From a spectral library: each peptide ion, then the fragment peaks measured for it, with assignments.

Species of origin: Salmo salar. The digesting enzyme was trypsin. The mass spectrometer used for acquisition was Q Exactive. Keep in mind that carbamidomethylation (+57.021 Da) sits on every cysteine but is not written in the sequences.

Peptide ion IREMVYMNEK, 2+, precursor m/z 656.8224
171.1127 196
175.1189 209
240.1337 166
242.1137 222
253.1660 201 b2-NH3
258.1443 746 y2-H2O
274.0911 98
276.1549 336 y2
373.1714 202 y3-NH3
390.1950 155 y3
521.2464 152 y4
530.2720 188 b4
601.3490 218 a5
612.3171 152 b5-NH3
613.3412 203
629.3452 505 b5
684.2963 127 y5
713.9771 113
764.4091 410 a6
792.4016 999 b6
846.4516 118
892.4507 137
893.4610 180
895.4528 569 a7
923.4467 793 b7
1009.5014 393
1034.4125 129
1037.4835 579 b8
1038.4838 652 b8 M+1
1053.4983 379
1124.6161 145
1138.5394 530 a9
1166.5361 219 b9
Conf.: 0.99